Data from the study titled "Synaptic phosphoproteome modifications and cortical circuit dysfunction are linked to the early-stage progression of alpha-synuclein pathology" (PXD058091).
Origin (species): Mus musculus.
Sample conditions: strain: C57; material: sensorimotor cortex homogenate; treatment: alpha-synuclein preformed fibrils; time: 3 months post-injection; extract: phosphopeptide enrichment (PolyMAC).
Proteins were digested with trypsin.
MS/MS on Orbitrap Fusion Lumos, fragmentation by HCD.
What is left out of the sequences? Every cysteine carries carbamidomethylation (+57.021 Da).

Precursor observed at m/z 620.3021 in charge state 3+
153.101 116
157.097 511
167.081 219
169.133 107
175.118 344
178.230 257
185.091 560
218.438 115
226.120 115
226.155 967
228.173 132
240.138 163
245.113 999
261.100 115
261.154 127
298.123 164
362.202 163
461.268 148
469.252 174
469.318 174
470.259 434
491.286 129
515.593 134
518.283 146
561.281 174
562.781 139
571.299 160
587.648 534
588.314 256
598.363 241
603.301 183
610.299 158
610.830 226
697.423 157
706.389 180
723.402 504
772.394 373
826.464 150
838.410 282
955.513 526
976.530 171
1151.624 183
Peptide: SPMPKS[Phospho]PVEEVKPKPE
Estimated confidence: 0.99
Other possibilities: none found
Modified residues: phosphorylation on S6
Formula: C79H132N19O28PS
Monoisotopic mass: 1857.8948 Da
Share of listed intensity explained: 64%
Cleavages seen: 9 of 15
Protein: Neurofilament medium polypeptide (Nefm, P08553)
Assigned peaks: 157.10 a2, 167.08 b2-H2O, 185.09 b2, 226.16 internal-PK, 245.11 y2, 298.12 b3-H2O, 469.25 y8-H2O++, 470.26 y4, 587.65 prec-H3PO4+++, 598.36 y5, 610.30 b6-H3PO4, 610.83 y11-H3PO4++, 697.42 y6, 723.40 y13-H3PO4++, 772.39 y13++, 826.46 y7, 955.51 y8, 1151.62 y10